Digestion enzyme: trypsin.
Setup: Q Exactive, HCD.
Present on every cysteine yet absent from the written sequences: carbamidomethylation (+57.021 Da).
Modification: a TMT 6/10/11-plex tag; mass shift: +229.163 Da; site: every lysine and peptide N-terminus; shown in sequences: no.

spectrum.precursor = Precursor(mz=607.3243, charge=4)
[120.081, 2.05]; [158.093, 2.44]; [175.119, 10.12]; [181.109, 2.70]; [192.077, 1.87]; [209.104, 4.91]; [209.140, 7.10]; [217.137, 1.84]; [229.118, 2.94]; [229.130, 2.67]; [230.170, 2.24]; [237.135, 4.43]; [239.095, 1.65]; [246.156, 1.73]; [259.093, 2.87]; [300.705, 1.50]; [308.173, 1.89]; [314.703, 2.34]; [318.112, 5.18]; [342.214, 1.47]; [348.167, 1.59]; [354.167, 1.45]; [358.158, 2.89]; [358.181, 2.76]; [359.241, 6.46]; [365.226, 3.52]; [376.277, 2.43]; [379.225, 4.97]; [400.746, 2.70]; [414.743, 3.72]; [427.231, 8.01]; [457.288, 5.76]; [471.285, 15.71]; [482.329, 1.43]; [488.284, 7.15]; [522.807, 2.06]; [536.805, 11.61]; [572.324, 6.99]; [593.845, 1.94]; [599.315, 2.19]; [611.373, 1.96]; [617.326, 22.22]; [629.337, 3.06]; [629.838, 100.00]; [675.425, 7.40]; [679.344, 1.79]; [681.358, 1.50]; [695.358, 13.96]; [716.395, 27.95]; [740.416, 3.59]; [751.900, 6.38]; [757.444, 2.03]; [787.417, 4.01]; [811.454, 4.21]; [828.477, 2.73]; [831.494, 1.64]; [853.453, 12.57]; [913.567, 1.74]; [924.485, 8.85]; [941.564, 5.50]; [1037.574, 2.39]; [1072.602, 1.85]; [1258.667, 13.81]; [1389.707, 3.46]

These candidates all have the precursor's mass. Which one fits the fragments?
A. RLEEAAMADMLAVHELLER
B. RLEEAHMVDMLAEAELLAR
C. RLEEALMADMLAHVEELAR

C = RLEEALMADMLAHVEELAR.

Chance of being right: 99%
Ion assignments: 158.09 y1-17 | 175.12 y1 | 181.11 int(AH-28) | 209.10 int(AH) | 209.14 int(HV-28) | 229.12 int(VE) | 229.13 y2-17 | 230.17 whole tag | 237.14 int(HV) | 246.16 y2 | 259.09 int(EE) | 308.17 int(AHV) | 314.70 b3^2 | 318.11 int(MAD) | 342.21 y3-17 | 359.24 y3 | 379.23 b4^2 | 414.74 b5^2 | 427.23 y7^2 | 471.29 b6^2 | 482.33 b2-17 | 488.28 y4 | 536.81 b7^2 | 572.32 b8^2 | 599.32 y5-18 | 611.37 b3-17 | 617.33 y5 | 629.84 b9^2 | 695.36 b10^2 | 716.40 y6 | 740.42 b4-17 | 751.90 b11^2 | 757.44 b4 | 787.42 b12^2 | 811.45 b5-17 | 828.48 b5 | 853.45 y7 | 913.57 a6 | 924.49 y8 | 941.56 b6 | 1037.57 y9 | 1072.60 b7 | 1258.67 b9 | 1389.71 b10